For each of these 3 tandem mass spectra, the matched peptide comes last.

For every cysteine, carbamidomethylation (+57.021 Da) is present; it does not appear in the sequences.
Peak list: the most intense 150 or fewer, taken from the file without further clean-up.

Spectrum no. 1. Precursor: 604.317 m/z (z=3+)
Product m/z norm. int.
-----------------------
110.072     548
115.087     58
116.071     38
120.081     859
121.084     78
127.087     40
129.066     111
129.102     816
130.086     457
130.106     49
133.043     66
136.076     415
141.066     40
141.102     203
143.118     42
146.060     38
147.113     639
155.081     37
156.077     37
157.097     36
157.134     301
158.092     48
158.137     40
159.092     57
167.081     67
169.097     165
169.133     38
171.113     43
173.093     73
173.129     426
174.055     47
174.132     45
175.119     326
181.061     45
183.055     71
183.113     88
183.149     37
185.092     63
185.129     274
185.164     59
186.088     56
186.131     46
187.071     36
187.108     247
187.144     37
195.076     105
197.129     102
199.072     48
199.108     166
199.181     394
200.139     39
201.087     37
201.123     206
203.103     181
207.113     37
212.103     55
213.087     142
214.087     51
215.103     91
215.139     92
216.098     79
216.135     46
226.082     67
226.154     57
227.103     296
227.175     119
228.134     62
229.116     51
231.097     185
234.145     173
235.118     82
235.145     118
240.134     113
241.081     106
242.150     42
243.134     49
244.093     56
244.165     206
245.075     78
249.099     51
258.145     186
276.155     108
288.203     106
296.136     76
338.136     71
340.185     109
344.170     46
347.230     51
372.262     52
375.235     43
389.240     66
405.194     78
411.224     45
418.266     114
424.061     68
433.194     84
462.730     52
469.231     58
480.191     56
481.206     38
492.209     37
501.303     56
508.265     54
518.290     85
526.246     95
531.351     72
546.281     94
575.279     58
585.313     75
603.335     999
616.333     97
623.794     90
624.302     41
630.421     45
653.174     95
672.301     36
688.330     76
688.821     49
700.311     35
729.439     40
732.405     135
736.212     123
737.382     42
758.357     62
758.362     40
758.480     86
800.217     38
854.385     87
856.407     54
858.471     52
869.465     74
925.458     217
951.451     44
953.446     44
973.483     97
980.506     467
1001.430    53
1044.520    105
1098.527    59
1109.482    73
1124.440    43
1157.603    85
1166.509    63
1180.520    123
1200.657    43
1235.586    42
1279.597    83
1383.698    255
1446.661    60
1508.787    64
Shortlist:
- ISAHHPDFM(+15.99)GAVIALSK as its M+1 isotope (prob. 99%)
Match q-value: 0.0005
Fragment assignments: Imm-H = 110.072 | Imm-F = 120.081 | Imm-F M+1 = 121.084 | y1-H2O+ = 129.102 | y1-NH3+ = 130.086 | y1-H2O+ M+1 = 130.106 | y1+ = 147.113 | a2+ = 173.129 | a2+ M+1 = 174.132 | b2-H2O+ = 183.113 | b2+ = 201.123 | y2-H2O+ = 216.135 | internal-GAV = 228.134 | y2+ = 234.145 | a3+ = 244.165 | internal-SAH = 296.136 | y3+ = 347.230 | y4+ = 418.266 | internal-SAHH = 433.194 | y5+ = 531.351 | b5+ = 546.281 | y6+ = 630.421 | b7+ = 758.357 | y8+ = 758.480 | b10+ = 1109.482 | b11+ = 1180.520 | y12-CH4SO+ = 1200.657 | b12+ = 1279.597 | y13-H2O+ = 1383.698

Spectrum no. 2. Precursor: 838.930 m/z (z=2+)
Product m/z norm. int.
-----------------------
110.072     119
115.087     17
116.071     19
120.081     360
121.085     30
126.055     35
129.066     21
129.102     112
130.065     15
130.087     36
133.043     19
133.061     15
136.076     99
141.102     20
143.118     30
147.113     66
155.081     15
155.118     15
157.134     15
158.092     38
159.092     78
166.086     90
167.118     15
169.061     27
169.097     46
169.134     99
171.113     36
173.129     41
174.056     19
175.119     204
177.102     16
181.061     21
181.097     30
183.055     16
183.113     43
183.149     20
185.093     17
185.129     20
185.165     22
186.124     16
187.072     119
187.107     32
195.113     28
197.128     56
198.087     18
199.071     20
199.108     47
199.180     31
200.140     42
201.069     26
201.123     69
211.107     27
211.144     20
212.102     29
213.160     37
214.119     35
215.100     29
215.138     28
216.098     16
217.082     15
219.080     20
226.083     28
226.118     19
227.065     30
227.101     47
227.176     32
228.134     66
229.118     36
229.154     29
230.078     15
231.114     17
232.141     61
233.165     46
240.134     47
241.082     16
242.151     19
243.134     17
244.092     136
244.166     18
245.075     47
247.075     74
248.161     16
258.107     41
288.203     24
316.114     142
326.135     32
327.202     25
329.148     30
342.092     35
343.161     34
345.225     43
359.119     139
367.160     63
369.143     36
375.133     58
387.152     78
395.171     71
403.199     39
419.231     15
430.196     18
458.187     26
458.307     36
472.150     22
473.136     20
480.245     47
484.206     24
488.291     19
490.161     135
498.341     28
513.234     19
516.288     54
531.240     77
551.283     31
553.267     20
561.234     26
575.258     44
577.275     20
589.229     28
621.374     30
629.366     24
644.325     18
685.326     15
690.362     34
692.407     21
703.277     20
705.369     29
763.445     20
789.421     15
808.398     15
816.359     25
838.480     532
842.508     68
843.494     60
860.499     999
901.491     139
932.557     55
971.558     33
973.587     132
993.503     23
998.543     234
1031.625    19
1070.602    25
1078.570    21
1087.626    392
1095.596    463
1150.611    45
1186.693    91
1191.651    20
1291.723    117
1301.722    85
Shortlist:
- MDQDVNIPAAYLLGR as its M+1 isotope (prob. 99%)
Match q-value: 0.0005
Fragment assignments: Imm-Y = 136.076 | y1-NH3+ = 158.092 | y1+ = 175.119 | a2+ = 219.080 | y2+ = 232.141 | internal-PAA = 240.134 | b2+ = 247.075 | internal-VNI = 327.202 | internal-DVN = 329.148 | internal-QDV = 343.161 | y3+ = 345.225 | internal-DQD = 359.119 | b3+ = 375.133 | internal-PAAY = 403.199 | internal-AAYL = 419.231 | internal-DQDV = 458.187 | y4+ = 458.307 | b4-H2O+ = 472.150 | b4-NH3+ = 473.136 | b4+ = 490.161 | a5+ = 561.234 | b5+ = 589.229 | y5+ = 621.374 | internal-PAAYLL = 629.366 | y6+ = 692.407 | b6+ = 703.277 | y7+ = 763.445 | b7+ = 816.359 | y8+ = 860.499 | y9+ = 973.587 | y10-NH3+ = 1070.602 | y10+ = 1087.626 | y11+ = 1186.693 | y12+ = 1301.722

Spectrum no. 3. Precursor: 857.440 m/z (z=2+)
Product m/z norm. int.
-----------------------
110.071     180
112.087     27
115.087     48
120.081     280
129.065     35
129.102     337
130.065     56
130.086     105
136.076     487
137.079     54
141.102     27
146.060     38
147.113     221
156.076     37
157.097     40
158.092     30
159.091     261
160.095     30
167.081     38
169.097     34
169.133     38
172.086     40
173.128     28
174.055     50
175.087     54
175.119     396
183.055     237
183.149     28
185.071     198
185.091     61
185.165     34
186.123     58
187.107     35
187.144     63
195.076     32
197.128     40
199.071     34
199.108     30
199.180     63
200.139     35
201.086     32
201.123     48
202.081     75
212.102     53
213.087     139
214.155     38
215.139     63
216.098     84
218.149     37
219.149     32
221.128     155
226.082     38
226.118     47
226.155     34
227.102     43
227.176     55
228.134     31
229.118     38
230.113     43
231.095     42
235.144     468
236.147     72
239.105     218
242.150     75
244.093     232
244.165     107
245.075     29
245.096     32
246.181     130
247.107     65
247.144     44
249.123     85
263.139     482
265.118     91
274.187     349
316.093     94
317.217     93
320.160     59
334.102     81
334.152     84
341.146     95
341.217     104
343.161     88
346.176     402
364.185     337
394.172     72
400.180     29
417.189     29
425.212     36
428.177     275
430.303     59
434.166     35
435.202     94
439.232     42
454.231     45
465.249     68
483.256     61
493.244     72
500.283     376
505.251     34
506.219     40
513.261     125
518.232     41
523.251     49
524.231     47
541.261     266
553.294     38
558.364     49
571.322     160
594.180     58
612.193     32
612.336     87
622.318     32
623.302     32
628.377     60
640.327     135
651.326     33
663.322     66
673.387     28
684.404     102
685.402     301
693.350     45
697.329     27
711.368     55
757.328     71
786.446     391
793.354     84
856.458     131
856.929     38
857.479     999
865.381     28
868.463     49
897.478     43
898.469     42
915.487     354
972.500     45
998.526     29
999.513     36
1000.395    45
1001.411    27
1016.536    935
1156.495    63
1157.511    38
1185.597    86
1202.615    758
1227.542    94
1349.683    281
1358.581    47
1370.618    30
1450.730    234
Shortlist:
- VYTFWTETGKPEVR as its M+1 isotope (prob. 99%)
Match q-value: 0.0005
Fragment assignments: Imm-R-NH3 = 112.087 | Imm-F = 120.081 | Imm-Y = 136.076 | Imm-Y M+1 = 137.079 | y1-NH3+ = 158.092 | Imm-W = 159.091 | Imm-W M+1 = 160.095 | y1+ = 175.119 | internal-GK = 186.123 | internal-PE-CO = 199.108 | internal-EV-CO = 201.123 | internal-TF-CO = 221.128 | internal-KP = 226.155 | internal-PE = 227.102 | internal-EV = 229.118 | a2+ = 235.144 | a2+ M+1 = 236.147 | internal-YT-H2O = 247.107 | internal-TF = 249.123 | b2+ = 263.139 | internal-YT = 265.118 | y2+ = 274.187 | b3-H2O+ = 346.176 | b3+ = 364.185 | internal-TFW-H2O = 417.189 | internal-TFW = 435.202 | y4-NH3+ = 483.256 | b4-H2O+ = 493.244 | y4+ = 500.283 | y5+ = 628.377 | y6+ = 685.402 | b5+ = 697.329 | y7+ = 786.446 | y8-H2O+ = 897.478 | y8-NH3+ = 898.469 | y8+ = 915.487 | y9-H2O+ = 998.526 | y9-NH3+ = 999.513 | y9+ = 1016.536 | y10-NH3+ = 1185.597 | y10+ = 1202.615 | y11+ = 1349.683 | y12+ = 1450.730

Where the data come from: Species in the dataset: Spodoptera frugiperda and Trichoplusia ni. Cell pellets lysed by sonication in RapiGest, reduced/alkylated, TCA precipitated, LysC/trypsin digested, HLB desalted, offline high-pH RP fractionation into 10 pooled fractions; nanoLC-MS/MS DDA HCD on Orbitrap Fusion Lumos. enzyme=trypsin. The peak lists were processed by MaxQuant, which moves fragments of known charge to their 1+ m/z.